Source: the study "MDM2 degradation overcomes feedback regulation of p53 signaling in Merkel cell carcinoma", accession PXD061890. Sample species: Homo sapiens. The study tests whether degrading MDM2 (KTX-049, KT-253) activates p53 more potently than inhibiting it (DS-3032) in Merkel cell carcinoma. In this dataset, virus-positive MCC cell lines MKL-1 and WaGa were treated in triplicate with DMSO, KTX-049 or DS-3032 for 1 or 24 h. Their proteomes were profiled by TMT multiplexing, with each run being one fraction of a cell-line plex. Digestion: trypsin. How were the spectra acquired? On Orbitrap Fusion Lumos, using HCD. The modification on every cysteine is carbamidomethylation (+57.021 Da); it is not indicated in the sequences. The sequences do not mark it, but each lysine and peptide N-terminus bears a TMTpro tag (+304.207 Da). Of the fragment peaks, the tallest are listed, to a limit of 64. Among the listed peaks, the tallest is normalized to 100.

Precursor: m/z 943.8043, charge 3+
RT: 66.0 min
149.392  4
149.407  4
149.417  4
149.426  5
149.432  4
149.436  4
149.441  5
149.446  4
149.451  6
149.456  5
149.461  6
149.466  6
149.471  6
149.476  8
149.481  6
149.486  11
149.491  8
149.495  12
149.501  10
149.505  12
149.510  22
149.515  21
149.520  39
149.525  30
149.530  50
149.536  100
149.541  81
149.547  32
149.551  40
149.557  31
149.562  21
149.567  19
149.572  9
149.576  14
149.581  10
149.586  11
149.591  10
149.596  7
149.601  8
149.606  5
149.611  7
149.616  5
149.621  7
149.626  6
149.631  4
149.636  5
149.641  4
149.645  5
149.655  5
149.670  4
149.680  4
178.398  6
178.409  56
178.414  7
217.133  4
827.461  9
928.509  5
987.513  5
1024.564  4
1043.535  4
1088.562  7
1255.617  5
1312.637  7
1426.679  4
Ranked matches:
1. TM[Oxidation]LTGYTPFANGPDDTPEEILAR	more likely than not, 80%
Measured neutral mass: 2828.391 Da
Labelled peaks:
y7 827.461
y8 928.509
b6 987.513
b7-CH4SO 1024.564
y9 1043.535
b7 1088.562
y11 1255.617
y12 1312.637
y13 1426.679